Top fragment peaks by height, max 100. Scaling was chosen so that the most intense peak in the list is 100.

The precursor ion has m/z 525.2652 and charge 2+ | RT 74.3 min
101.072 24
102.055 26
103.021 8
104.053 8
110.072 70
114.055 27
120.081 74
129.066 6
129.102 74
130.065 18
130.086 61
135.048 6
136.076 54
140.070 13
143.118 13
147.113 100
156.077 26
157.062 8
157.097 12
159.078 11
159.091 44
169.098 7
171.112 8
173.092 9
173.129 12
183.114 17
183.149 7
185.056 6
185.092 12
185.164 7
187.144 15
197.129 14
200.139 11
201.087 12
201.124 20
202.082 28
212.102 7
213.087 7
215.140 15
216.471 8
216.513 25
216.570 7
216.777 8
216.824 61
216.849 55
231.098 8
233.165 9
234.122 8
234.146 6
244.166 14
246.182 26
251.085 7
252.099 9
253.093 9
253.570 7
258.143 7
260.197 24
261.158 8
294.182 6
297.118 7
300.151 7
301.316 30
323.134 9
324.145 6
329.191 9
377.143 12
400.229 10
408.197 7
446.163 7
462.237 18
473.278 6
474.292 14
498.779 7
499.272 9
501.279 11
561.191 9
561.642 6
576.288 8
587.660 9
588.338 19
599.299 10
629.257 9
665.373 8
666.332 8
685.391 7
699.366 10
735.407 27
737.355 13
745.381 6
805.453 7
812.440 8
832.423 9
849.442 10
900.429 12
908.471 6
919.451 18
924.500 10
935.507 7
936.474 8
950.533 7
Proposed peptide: (+42.01)-ASNFNDIVK
Probability: 0.99
Modified residues: acetylation on the N-terminus | Formula: C46H72N12O16 | Calculated mass: 1048.5189 Da | Error: -2.9 ppm | Matched intensity: 31% | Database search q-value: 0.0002 | Order taken from the database: D6-I7
Fragment ions:
114.055	b1+
120.081	imm F
129.102	y1-H2O+
130.086	y1-NH3+
147.113	y1+
173.092	a2+
201.087	b2+
246.182	y2+
297.118	b3-H2O+
377.143	internal FND
474.292	y4+
588.338	y5+
735.407	y6+
832.423	y7-NH3+
849.442	y7+
919.451	y8-NH3+
936.474	y8+

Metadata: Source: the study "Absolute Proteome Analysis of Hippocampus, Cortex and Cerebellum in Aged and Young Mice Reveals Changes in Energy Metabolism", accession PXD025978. This one is from Mus musculus. Proteins were subjected to digestion with trypsin. Spectra from Q Exactive HF, fragmentation method HCD.